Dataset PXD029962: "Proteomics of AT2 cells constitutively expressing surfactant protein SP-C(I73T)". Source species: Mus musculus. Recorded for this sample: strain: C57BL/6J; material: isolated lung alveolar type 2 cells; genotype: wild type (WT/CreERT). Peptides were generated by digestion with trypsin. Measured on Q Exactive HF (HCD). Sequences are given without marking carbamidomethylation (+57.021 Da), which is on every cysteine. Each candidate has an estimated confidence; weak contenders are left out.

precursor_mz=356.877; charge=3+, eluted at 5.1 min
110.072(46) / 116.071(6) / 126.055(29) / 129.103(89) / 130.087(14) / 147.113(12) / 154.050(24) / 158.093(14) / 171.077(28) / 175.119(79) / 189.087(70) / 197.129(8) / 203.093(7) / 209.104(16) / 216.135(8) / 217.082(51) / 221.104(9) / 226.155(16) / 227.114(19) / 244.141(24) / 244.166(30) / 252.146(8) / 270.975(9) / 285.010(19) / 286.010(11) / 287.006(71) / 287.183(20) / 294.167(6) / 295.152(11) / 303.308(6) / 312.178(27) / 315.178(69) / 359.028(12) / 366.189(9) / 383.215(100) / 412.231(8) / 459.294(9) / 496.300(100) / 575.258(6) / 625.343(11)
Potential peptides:
1) SRAPPTSKPK	firm, 99%
Mods: none
Calculated mass: 1067.6087 Da
Bonds covered: 6 of 9
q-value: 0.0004
Measured neutral mass: 1067.609 Da
Identified fragments: 129.10 y1-H2O, 130.09 y1-NH3, 147.11 y1, 158.09 b3++, 226.16 y2-H2O, 227.11 b2-NH3, 244.14 b2, 244.17 y2, 287.18 a3, 315.18 b3, 412.23 b4, 459.29 y4